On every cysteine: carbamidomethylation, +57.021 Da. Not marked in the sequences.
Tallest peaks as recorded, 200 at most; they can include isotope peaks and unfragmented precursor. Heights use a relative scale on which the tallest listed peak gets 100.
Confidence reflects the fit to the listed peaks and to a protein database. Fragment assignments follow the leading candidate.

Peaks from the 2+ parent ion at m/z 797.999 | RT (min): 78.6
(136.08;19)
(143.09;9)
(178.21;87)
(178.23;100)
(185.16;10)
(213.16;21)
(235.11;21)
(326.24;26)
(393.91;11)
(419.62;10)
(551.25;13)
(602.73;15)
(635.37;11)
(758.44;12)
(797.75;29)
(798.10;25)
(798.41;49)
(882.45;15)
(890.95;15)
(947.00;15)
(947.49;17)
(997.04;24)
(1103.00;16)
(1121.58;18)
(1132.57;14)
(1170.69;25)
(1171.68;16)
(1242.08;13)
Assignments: a(2) 185.16, b(2) 213.16, b(3) 326.24, y(12)^2 635.37, y(8) 758.44, y(11) 1170.69, y(11) 13C 1171.68
Proposed sequence: VLLVGLK[GG]GLGAEIAK [highly likely]
Elemental formula: C73H131N19O20
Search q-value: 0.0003
Neutral mass: 1593.983 Da
Residues whose order the peaks leave open: V1-L2, G5-K7, G8-K15

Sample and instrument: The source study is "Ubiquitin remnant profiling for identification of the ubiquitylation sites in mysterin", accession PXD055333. The sample under study is from Homo sapiens. Sample details: strain: HEK293T; material: cells; genotype: mysterin RZ finger mutant (H4509A) overexpression; extract: K-ε-GG ubiquitin remnant peptide enrichment. Digest: trypsin. Run on Orbitrap Fusion Lumos, fragmented with HCD.